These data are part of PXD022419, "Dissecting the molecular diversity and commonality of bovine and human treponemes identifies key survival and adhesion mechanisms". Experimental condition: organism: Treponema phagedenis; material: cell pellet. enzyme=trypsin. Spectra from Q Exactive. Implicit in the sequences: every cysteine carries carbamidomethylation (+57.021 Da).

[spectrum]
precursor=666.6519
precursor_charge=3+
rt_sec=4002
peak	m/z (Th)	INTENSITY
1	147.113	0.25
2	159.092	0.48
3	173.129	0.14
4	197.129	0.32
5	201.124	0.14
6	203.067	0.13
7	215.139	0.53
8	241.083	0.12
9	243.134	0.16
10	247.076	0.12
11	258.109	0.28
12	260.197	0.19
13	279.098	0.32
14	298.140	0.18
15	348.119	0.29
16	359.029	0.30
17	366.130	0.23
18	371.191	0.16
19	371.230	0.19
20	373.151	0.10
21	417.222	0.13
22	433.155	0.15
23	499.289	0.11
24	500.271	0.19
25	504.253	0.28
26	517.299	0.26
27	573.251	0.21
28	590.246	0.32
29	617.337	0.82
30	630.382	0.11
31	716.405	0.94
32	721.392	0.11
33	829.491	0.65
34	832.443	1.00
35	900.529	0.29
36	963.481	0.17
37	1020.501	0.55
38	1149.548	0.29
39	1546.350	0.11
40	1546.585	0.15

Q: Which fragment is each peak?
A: 147.11 = y1, 260.20 = y2, 517.30 = y4, 630.38 = y5, 832.44 = y7, 963.48 = y8, 1020.50 = y9, 1149.55 = y10, 243.13 = b2, 371.23 = y3-H2O, 499.29 = y4-H2O, 500.27 = y4-NH3, 590.25 = b5-H2O, 215.14 = a2, 348.12 = YDS-H2O internal, 366.13 = YDS internal, 371.19 = LQE internal

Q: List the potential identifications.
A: {"EIYDSLQEGMDSIQEIK": 0.99}
Likely also present: MDWALVLSGGGAR, 2+, precursor 666.84. Ions: 247.08 = b2, 417.22 = y5, 433.16 = b3, 504.25 = y6, 617.34 = y7, 716.41 = y8, 829.49 = y9, 900.53 = y10